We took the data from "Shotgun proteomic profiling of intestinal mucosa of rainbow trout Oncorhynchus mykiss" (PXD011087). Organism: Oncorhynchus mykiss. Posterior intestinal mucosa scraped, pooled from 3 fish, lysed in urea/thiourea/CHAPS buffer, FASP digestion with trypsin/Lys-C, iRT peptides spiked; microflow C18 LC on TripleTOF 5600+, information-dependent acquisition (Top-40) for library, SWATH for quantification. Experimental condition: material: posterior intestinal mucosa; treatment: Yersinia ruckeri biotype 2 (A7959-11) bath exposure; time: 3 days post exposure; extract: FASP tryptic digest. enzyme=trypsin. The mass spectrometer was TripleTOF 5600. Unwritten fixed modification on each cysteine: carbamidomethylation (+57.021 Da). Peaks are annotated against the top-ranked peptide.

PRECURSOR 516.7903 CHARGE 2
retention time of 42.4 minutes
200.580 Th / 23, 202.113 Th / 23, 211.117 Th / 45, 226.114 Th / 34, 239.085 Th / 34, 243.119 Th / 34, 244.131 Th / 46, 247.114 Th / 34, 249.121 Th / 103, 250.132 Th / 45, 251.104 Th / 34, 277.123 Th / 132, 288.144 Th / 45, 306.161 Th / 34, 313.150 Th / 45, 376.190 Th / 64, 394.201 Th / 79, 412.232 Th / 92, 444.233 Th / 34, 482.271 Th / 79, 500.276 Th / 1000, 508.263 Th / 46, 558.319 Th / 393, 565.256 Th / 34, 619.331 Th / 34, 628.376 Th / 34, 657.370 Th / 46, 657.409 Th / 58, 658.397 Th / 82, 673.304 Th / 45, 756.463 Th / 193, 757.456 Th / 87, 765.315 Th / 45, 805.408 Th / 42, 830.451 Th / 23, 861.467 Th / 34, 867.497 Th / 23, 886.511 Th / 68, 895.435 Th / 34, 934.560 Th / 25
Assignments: y5 (558.32), y7 (756.46), b2 (277.12), b3 (376.19), y8-H2O (867.50), a2 (249.12), int(PQS) (313.15)
Peptide matches: {"FEVVPQSVK": "90%"}
Formula: C48H77N11O14; Error: +0.9 ppm; Intensity explained: 28%; Bond coverage: 3 of 8; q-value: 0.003; Precursor neutral mass: 1031.566 Da